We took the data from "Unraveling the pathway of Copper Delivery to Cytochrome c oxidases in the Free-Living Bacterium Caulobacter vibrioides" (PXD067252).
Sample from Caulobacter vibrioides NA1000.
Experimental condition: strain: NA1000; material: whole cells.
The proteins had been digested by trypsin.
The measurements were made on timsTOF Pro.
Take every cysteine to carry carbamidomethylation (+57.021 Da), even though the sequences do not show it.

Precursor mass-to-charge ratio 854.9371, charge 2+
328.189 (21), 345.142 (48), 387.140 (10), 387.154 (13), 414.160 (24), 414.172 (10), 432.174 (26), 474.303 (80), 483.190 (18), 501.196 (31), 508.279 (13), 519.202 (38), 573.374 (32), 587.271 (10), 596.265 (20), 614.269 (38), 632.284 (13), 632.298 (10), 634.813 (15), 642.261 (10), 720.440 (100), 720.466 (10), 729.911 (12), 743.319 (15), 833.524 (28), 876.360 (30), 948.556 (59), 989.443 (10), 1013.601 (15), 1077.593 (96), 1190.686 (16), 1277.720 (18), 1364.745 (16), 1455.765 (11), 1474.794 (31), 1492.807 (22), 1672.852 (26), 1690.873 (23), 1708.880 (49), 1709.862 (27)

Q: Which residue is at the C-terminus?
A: Arginine, R.

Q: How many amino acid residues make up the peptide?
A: Residues: 15.

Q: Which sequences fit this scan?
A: TDQSSLEDIFVSLVR, 0.99

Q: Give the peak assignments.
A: 345.142 (b3), 414.160 (b4-H2O), 432.174 (b4), 474.303 (y4), 501.196 (b5-H2O), 519.202 (b5), 573.374 (y5), 614.269 (b6-H2O), 632.284 (b6), 720.440 (y6), 743.319 (b7-H2O), 833.524 (y7), 876.360 (b8), 948.556 (y8), 989.443 (b9), 1077.593 (y9), 1190.686 (y10), 1277.720 (y11), 1364.745 (y12), 1474.794 (y13-H2O), 1492.807 (y13), 1708.880 (parent)